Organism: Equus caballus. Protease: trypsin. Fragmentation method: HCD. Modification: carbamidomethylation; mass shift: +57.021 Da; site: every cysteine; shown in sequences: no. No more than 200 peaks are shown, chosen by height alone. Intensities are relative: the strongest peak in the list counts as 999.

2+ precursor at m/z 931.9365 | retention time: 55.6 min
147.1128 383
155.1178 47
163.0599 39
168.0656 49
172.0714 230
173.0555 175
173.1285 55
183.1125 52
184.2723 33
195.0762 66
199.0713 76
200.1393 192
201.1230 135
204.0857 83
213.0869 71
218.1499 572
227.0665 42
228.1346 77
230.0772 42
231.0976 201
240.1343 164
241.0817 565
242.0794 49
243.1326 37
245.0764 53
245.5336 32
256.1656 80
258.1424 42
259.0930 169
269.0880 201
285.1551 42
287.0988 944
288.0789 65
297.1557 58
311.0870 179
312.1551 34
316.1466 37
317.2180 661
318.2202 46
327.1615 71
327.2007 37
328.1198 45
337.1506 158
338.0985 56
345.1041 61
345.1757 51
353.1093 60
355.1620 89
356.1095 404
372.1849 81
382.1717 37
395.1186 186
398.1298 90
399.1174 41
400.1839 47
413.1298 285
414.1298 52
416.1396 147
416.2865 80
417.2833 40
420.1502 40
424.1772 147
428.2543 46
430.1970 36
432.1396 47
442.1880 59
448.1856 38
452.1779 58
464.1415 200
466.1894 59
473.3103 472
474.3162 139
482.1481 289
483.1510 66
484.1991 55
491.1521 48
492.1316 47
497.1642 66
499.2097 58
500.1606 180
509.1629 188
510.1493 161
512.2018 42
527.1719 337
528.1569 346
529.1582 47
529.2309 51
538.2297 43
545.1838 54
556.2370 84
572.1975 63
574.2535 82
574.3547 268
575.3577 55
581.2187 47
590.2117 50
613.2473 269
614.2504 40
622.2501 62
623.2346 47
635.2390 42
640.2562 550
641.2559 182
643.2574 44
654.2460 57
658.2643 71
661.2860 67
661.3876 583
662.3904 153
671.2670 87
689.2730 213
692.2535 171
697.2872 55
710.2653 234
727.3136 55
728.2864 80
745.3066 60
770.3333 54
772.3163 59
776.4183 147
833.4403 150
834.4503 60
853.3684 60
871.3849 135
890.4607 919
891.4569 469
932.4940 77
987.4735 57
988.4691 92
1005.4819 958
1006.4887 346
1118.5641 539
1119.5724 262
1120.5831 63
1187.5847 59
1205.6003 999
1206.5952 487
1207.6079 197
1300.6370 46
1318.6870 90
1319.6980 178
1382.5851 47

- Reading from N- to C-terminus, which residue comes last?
  Lysine (K)

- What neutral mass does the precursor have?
  Taking the proton mass 1.00728 off the m/z and then multiplying by 2 gives 1861.858 Da.

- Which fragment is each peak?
  147.1128 y1+; 172.0714 internal-GN; 173.0555 internal-DG; 200.1393 y2-H2O+; 201.1230 y2-NH3+; 218.1499 y2+; 227.0665 internal-ED-H2O; 228.1346 internal-NL; 230.0772 internal-DGG; 231.0976 a2+; 240.1343 internal-TGV-H2O; 241.0817 b2-H2O+; 245.0764 internal-ED; 256.1656 internal-GVV; 258.1424 internal-TGV; 259.0930 b2+; 285.1551 internal-GNL; 287.0988 internal-DGN; 317.2180 y3+; 318.2202 y3+ isotope; 327.2007 internal-GVVA; 345.1041 internal-DGGD; 345.1757 internal-STGV; 356.1095 b3-H2O+; 372.1849 internal-GNLS; 400.1839 internal-DGNL; 413.1298 b4-H2O+; 414.1298 b4-H2O+ isotope; 416.1396 internal-EDGN; 416.2865 y4+; 473.3103 y5+; 474.3162 y5+ isotope; 527.1719 b5-H2O+; 528.1569 b5-NH3+; 529.1582 b5-NH3+ isotope; 545.1838 b5+; 574.3547 y6+; 575.3577 y6+ isotope; 640.2562 b6-H2O+; 641.2559 b6-H2O+ isotope; 658.2643 b6+; 661.3876 y7+; 662.3904 y7+ isotope; 745.3066 b7+; 776.4183 y8+; 833.4403 y9+; 834.4503 y9+ isotope; 890.4607 y10+; 891.4569 y10+ isotope; 987.4735 y11-H2O+; 988.4691 y11-NH3+; 1005.4819 y11+; 1006.4887 y11+ isotope; 1118.5641 y12+; 1119.5724 y12+ isotope; 1120.5831 y12+ 2nd isotope; 1187.5847 y13-H2O+; 1205.6003 y13+; 1206.5952 y13+ isotope; 1207.6079 y13+ 2nd isotope; 1318.6870 y14+

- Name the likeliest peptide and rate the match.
  * EEDGNLSLDGGDSTGVVAK: very high, 99%